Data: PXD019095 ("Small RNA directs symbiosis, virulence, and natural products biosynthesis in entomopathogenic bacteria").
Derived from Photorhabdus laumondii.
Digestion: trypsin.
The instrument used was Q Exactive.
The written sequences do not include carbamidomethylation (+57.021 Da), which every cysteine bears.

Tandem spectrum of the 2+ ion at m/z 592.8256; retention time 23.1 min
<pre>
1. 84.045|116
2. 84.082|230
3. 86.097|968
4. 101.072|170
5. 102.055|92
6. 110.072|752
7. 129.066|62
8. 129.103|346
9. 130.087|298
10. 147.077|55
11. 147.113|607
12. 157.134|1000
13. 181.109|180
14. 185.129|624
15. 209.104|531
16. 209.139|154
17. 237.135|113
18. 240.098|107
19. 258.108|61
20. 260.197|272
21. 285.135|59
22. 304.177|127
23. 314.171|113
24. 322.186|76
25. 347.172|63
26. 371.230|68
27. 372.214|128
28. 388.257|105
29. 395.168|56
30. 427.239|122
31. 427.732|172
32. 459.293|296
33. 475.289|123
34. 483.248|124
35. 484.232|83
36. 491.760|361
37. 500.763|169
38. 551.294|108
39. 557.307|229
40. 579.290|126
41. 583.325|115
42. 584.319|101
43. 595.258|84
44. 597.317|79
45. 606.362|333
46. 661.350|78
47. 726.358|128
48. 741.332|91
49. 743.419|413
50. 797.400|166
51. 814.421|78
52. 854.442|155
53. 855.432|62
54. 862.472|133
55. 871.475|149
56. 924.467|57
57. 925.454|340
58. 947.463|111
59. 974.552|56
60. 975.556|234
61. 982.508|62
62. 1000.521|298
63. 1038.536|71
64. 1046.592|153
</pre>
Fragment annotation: 84.045: imm. E-H2O | 84.082: imm. K-NH3 | 86.097: imm. L/I | 101.072: imm. Q | 102.055: imm. E | 110.072: imm. H | 129.103: y1-H2O+ | 130.087: y1-NH3+ | 147.113: y1+ | 157.134: a2+ | 185.129: b2+ | 240.098: int EQ-H2O | 258.108: int EQ | 260.197: y2+ | 285.135: int HF | 314.171: b3+ | 347.172: int FAQ | 371.230: y3-NH3+ | 372.214: y6++ | 388.257: y3+ | 395.168: int EQH | 427.732: y7-NH3++ | 459.293: y4+ | 484.232: int QHFA | 491.760: y8-H2O++ | 500.763: y8++ | 551.294: a5+ | 557.307: y9++ | 579.290: b5+ | 606.362: y5+ | 726.358: b6+ | 743.419: y6+ | 797.400: b7+ | 871.475: y7+ | 925.454: b8+ | 982.508: y8-H2O+ | 1000.521: y8+ | 1038.536: b9+
Assignment: ALEQHFAQIK
Certainty: secure
Mods: none
Formula: C54H85N15O15
Precursor error: +1.4 ppm
Cleavages seen: 9 of 9
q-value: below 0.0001
Protein: Glucose-6-phosphate isomerase (pgi, Q7MZB4)
Protein positions: 14-23
Measured neutral mass: 1183.637 Da
Residues the ladder does not order: none